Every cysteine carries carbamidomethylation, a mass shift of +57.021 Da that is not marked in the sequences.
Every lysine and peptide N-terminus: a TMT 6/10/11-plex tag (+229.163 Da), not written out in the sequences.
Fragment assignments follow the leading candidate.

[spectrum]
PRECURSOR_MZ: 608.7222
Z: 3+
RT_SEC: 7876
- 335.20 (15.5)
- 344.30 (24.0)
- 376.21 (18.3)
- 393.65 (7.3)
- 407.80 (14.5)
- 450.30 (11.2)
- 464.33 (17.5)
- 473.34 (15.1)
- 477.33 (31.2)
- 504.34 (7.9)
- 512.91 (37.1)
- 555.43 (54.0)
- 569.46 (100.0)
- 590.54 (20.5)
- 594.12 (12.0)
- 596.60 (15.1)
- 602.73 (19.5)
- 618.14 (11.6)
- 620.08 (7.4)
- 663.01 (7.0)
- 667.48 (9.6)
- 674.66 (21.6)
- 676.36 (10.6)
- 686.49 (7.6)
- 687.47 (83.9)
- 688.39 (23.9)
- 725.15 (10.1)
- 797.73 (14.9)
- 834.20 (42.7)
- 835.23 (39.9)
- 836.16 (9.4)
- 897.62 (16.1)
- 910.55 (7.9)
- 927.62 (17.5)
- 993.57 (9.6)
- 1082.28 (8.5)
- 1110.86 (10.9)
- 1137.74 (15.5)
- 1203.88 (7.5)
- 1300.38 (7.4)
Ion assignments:
376.21	y1 +K
477.33	y2 +T
590.54	y3 +L
687.47	y4 +P
344.30	y4²⁺
897.62	y6 +PL
676.36	y10²⁺
473.34	b2 +SR
667.48	b4 +PP
407.80	b5²⁺ +F
927.62	b6 +L
464.33	b6²⁺
512.91	b7²⁺ +P
1137.74	b8 +L
569.46	b8²⁺
618.14	b9²⁺ +P
674.66	b10²⁺ +L
725.15	b11²⁺ +T
910.55	b6-NH3
602.73	precursor-H2O³⁺
688.39	y4+i
Best candidate: SRPPFLPLPLTK [near certain]
Modified residues: only the fixed ones | Share of listed intensity explained: 64% | Protein match: FYVE, RhoGEF and PH domain-containing protein 5 (FGD5, Q6ZNL6) | Protein positions: 749-760 | Species: Homo sapiens | Residues the ladder does not order: S1-R2

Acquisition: Sample origin: Homo sapiens. The digestion used trypsin. Precursors were fragmented using CID; instrument: Orbitrap Fusion. Low-resolution MS/MS; allow 0.5 m/z on fragment masses.